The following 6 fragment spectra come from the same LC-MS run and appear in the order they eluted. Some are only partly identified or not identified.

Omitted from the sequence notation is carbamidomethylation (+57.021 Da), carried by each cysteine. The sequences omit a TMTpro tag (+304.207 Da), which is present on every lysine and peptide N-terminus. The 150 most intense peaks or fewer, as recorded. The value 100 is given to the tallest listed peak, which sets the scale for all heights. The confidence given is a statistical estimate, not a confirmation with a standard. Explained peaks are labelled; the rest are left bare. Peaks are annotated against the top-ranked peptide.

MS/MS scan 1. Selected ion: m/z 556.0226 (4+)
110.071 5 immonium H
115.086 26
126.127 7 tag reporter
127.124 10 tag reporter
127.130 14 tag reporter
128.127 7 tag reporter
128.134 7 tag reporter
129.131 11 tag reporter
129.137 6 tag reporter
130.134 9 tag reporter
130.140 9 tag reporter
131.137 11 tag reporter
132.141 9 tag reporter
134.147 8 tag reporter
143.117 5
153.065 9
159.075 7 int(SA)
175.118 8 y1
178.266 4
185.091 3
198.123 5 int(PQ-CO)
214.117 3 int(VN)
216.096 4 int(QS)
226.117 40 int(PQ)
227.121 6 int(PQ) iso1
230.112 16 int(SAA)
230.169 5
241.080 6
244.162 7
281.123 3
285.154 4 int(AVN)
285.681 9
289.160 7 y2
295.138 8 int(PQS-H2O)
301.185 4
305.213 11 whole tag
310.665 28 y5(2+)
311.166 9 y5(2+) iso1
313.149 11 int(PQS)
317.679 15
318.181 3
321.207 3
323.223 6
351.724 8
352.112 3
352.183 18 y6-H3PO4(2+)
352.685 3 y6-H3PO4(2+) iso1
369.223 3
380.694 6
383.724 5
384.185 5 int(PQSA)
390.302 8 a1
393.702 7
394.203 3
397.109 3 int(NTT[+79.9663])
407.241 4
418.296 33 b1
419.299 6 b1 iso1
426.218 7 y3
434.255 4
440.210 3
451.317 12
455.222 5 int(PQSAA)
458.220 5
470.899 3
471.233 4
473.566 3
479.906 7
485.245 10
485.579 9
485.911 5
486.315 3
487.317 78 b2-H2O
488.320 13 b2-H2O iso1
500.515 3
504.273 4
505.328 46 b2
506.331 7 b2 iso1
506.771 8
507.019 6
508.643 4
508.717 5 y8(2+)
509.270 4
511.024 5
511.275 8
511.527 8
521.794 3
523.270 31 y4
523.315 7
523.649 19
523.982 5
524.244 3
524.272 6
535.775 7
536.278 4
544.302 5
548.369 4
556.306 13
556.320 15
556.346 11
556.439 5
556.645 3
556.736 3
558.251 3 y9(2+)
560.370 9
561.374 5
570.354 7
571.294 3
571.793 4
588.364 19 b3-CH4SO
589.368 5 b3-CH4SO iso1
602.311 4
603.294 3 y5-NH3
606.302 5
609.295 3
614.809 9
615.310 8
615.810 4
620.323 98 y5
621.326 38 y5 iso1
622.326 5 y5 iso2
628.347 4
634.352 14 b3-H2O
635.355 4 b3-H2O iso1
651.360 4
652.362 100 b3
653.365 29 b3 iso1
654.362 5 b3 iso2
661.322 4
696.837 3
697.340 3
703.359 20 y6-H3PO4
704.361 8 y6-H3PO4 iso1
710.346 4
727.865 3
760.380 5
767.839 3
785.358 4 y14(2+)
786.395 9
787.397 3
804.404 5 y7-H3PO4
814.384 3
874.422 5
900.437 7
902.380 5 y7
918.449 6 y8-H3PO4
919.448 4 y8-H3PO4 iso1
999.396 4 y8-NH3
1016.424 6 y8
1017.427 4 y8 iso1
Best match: LSM[+15.9949]PQSAAVNTT[+79.9663]PPHNR
Estimated confidence: 99%
Monoisotopic mass: 2220.0683 Da; Bonds covered: 11 of 16

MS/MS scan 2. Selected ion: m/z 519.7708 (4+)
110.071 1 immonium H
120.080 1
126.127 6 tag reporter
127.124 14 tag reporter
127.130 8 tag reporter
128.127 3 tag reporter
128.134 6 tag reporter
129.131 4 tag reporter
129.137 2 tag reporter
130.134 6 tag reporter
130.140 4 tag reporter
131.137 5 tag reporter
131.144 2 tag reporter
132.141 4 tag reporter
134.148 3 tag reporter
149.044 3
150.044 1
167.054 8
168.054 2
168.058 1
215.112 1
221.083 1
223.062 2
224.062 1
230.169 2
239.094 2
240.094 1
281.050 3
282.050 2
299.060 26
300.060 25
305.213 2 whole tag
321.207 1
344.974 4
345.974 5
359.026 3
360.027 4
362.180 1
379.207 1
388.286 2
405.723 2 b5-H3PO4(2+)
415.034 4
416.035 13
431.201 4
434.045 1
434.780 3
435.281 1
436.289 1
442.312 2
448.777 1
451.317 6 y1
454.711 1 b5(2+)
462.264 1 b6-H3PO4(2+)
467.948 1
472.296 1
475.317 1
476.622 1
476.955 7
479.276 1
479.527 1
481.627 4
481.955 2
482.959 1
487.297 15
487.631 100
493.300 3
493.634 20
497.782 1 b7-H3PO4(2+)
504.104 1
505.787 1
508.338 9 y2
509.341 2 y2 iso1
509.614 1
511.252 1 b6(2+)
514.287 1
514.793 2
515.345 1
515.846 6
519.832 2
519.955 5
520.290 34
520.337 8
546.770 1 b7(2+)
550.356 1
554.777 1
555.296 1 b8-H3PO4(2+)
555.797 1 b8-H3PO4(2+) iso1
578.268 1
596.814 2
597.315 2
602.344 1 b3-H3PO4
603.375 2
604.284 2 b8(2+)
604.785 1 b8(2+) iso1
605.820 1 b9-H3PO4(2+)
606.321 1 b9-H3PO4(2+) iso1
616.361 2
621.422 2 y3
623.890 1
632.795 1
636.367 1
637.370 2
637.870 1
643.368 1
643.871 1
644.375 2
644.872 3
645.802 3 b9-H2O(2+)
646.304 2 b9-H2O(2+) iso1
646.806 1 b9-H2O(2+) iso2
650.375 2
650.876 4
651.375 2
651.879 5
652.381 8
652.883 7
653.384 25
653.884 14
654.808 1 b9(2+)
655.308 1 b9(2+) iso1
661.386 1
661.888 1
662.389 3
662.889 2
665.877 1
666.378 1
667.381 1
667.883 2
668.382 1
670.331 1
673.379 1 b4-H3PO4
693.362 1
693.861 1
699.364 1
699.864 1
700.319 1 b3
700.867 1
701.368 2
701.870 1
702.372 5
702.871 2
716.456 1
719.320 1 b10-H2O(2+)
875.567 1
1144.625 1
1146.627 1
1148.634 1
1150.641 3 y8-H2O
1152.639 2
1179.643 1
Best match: IS[+79.9663]DAHLADTM[+15.9949]IGK
Estimated confidence: 75%

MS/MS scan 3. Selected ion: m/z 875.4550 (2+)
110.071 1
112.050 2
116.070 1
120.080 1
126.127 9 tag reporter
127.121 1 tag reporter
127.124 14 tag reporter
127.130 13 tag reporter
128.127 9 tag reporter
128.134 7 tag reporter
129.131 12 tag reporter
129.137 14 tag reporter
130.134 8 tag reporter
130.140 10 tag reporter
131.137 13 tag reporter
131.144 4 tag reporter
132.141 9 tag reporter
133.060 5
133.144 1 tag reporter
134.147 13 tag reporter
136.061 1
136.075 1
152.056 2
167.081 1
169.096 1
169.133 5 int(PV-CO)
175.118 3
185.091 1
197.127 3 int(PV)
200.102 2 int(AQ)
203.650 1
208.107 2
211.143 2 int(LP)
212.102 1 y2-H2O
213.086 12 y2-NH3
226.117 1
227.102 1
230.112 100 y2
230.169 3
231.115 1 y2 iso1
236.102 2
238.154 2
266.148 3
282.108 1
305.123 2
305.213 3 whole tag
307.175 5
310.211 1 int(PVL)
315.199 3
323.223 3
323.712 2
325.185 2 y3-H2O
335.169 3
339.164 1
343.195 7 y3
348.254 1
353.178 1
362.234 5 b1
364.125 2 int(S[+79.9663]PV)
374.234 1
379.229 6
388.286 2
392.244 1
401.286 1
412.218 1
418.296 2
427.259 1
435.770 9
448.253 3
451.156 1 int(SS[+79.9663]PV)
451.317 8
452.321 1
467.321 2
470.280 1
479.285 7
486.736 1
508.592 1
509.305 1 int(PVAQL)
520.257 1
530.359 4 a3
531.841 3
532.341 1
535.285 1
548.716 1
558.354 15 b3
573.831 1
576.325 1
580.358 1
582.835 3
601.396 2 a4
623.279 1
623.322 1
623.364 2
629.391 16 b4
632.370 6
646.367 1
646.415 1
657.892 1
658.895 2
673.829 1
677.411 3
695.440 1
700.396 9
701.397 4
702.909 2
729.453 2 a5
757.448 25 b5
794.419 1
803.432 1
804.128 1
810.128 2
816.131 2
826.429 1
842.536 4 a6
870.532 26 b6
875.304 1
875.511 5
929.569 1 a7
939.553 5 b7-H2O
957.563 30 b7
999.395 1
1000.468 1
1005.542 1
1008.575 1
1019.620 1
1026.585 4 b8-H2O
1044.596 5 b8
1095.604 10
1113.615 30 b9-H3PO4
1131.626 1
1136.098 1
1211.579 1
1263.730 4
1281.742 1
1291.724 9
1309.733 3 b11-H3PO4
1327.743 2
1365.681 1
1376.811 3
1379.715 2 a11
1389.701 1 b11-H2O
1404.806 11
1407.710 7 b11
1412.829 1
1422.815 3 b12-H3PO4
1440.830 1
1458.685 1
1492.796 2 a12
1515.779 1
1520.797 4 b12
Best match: GPVAQLSSS[+79.9663]PVLPN
Estimated confidence: 99%
Monoisotopic mass: 1748.9035 Da; Bonds covered: 9 of 13

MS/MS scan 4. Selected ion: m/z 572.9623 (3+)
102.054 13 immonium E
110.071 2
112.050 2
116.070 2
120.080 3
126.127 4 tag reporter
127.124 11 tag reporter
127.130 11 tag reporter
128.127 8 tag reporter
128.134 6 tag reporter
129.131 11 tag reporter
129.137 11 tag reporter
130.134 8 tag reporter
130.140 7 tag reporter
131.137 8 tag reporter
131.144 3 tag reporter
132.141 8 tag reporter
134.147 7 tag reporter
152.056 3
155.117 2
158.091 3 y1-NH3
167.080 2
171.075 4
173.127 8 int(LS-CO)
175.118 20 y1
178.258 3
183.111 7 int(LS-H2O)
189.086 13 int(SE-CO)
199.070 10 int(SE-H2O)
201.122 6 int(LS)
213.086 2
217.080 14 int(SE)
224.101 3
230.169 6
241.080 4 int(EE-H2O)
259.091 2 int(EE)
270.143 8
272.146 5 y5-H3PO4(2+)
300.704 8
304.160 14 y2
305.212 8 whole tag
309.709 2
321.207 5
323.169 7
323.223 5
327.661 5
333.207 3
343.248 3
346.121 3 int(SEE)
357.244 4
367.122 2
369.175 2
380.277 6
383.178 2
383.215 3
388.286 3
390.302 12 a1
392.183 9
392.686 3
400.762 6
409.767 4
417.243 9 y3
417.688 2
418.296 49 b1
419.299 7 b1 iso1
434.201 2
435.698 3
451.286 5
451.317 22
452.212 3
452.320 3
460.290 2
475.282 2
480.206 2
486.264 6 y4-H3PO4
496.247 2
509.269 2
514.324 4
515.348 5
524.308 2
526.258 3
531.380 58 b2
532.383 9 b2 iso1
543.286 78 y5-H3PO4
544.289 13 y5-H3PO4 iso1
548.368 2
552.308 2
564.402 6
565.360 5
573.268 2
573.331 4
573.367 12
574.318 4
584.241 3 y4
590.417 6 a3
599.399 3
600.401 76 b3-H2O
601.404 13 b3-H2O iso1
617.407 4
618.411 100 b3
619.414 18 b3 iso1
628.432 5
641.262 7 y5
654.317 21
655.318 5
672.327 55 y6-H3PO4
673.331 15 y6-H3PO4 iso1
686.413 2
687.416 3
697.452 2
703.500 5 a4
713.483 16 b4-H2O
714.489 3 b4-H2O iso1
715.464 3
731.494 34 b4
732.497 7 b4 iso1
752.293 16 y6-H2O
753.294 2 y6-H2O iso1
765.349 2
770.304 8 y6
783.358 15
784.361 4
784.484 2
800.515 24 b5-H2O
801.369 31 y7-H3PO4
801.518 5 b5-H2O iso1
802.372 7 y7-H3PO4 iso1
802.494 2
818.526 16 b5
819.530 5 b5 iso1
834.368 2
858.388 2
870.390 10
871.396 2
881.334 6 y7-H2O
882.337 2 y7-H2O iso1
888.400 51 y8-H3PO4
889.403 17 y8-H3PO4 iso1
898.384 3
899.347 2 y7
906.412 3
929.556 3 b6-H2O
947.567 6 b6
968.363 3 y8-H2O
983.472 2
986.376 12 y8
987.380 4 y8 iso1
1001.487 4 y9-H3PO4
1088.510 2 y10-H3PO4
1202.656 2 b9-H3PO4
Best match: ILSLSEEGS[+79.9663]LER
Estimated confidence: 99%
Monoisotopic mass: 1715.8667 Da; Bonds covered: 11 of 11

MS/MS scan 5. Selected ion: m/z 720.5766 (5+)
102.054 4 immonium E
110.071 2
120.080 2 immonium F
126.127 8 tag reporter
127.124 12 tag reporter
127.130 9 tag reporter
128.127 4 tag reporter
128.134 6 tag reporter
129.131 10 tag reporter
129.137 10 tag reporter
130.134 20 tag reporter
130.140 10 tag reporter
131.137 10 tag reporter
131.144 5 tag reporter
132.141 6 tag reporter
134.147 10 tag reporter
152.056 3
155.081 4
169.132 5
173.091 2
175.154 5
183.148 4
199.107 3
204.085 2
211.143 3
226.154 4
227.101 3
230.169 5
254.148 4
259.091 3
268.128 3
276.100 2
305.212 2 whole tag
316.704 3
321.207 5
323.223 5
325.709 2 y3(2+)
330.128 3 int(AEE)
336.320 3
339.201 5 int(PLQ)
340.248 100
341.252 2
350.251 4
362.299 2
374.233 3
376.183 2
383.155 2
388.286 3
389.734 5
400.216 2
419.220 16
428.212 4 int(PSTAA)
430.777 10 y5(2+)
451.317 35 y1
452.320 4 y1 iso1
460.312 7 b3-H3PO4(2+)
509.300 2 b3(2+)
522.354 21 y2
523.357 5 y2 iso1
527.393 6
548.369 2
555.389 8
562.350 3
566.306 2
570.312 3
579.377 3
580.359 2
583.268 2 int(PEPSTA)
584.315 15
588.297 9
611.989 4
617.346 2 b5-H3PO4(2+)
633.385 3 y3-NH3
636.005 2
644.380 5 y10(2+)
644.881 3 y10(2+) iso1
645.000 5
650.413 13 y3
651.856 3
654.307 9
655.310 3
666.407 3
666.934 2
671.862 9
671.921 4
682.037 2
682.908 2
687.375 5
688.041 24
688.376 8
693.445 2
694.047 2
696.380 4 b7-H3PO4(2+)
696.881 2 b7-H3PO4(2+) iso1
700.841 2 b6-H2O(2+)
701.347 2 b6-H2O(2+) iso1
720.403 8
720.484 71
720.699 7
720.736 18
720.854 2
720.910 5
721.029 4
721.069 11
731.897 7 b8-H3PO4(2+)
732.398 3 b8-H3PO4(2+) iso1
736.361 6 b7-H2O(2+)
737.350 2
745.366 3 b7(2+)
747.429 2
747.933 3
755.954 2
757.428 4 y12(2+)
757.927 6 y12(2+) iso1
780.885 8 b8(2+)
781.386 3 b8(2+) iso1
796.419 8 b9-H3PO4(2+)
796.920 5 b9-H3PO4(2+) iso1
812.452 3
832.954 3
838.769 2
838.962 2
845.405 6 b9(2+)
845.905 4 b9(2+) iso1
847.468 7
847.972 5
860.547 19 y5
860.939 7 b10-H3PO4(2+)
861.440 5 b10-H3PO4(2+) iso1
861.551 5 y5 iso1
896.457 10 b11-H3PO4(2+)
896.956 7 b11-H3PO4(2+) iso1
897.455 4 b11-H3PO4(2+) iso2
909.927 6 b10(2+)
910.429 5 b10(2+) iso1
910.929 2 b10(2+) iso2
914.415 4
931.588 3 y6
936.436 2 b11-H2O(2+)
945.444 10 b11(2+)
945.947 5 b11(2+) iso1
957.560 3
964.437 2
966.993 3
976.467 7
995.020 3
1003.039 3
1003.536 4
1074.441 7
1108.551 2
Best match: KT[+79.9663]VS[+79.9663]FSAAEEAPVPEPSTAAPLQAK
Estimated confidence: 75%
Runners-up: KT[+79.9663]VSFS[+79.9663]AAEEAPVPEPSTAAPLQAK (confidence 15%)
Positional isomers that this scan does not fully resolve.

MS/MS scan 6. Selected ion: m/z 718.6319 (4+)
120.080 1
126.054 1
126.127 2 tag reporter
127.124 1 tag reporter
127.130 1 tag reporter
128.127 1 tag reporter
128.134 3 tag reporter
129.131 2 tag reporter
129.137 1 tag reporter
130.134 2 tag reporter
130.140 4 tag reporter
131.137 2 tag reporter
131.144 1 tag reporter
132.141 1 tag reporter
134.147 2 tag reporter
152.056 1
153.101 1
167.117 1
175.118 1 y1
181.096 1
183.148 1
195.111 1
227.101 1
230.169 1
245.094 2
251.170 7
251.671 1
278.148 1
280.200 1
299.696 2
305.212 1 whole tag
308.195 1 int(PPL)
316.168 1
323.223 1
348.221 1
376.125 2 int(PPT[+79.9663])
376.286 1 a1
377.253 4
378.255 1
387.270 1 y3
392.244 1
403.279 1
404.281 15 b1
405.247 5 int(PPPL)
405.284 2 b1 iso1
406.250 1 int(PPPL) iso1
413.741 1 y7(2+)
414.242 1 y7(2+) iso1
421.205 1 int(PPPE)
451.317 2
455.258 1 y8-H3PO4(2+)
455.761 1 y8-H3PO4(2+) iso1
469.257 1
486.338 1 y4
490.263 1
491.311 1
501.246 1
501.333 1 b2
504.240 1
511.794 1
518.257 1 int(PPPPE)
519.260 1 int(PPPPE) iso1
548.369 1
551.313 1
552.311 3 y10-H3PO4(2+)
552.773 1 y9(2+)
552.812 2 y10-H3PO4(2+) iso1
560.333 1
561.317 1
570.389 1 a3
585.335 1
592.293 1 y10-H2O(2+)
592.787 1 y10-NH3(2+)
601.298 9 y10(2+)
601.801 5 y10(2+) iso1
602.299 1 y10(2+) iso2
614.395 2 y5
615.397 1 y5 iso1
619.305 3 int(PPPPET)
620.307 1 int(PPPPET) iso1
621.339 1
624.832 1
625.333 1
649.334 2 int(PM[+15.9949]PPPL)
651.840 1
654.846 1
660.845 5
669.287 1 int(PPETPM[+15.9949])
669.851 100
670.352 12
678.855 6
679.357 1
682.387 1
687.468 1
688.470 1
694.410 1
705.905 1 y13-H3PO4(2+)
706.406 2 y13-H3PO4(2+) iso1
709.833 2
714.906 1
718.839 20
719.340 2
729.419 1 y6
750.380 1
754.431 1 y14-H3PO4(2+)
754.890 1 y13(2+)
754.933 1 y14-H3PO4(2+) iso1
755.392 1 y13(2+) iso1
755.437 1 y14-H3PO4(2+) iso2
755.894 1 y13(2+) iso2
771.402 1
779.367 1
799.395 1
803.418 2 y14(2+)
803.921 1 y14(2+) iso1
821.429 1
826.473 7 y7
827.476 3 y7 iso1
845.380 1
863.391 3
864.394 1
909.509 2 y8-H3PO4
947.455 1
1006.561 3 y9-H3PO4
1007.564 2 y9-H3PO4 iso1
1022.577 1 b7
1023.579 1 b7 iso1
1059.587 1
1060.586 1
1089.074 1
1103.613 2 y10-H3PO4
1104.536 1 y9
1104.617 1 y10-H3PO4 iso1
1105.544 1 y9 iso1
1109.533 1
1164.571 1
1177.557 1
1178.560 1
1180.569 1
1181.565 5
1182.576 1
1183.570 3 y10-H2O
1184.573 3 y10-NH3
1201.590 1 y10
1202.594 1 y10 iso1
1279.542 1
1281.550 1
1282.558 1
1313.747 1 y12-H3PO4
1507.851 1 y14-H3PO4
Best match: VPPPPETPM[+15.9949]PPPLPPT[+79.9663]PDQVIVR
Estimated confidence: 90%
Monoisotopic mass: 2870.4978 Da; Bonds covered: 13 of 22

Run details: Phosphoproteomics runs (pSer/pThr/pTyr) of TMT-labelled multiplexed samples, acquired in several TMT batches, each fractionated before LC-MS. Recorded for this sample: fraction: 1. Protease: trypsin. Fragmentation type: HCD.